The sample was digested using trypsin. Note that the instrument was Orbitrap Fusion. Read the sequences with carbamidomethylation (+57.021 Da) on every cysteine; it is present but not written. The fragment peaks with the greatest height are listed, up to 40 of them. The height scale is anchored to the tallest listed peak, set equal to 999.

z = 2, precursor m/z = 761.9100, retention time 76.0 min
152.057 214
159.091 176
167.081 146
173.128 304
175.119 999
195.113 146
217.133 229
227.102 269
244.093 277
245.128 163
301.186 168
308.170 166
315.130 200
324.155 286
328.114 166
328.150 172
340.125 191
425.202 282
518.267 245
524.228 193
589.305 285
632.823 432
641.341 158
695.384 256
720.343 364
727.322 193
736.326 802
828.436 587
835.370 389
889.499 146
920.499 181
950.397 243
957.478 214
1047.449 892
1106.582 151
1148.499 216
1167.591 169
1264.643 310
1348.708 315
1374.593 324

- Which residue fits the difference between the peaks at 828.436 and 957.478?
  The residue matching the gap of 129.042 is glutamate (E), residue mass 129.043.

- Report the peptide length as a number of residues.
  A total of 13 residues.

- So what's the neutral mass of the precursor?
  The value is 1521.805 Da, the product of (m/z − 1.00728) and 2.

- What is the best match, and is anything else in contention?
  AGLPAREPQWLER - 0.99

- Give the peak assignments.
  {"y(1)": 175.119, "y(6)": 828.436, "y(10)-NH3²⁺": 632.823, "b(12)": 1348.708, "y(10)-NH3": 1264.643, "b(7)": 695.384, "y(7)": 957.478, "b(9)": 920.499, "imm(W)": 159.091, "y(9)-NH3": 1167.591, "y(10)²⁺": 641.341, "b(10)": 1106.582}

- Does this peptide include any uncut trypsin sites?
  Missed after R6; count 1.

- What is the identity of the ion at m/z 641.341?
  The peak at m/z 641.341 belongs to y(10)²⁺, i.e. the last 10 residues (PAREPQWLER), charge 2+.

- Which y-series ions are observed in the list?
  y1, y6, y7 and y10.

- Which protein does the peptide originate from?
  Isoleucine--tRNA ligase (ileS, Q5LNR7, Ruegeria pomeroyi), residues 27 to 39.